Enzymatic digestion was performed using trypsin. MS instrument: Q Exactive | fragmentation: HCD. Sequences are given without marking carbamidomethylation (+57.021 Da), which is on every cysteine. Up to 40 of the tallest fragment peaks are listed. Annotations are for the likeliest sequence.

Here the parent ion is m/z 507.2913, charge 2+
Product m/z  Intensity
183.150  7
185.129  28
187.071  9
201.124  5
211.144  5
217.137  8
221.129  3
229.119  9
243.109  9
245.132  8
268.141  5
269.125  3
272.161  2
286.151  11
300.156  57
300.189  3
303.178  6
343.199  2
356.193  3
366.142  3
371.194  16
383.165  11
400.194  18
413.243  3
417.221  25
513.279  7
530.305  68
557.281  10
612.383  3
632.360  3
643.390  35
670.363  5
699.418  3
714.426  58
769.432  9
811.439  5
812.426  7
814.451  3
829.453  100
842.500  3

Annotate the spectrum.
303.18 y2, 417.22 y3, 530.31 y4, 643.39 y5, 714.43 y6, 829.45 y7, 185.13 b2, 300.16 b3, 371.19 b4, 286.15 y2-NH3, 400.19 y3-NH3, 513.28 y4-NH3, 811.44 y7-H2O, 812.43 y7-NH3, 272.16 a3, 343.20 a4, 187.07 internal-DA, 201.12 internal-ID-CO, 229.12 internal-ID, 243.11 internal-NQ, 356.19 internal-INQ, 413.24 internal-IDAI

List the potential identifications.
AIDAIINQR
Confidence in the match: 0.99

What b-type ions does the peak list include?
b2, b3 and b4.

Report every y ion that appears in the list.
y2, y3, y4, y5, y6 and y7.

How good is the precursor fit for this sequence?
The computed m/z is 507.2905; the error is therefore +1.5 ppm.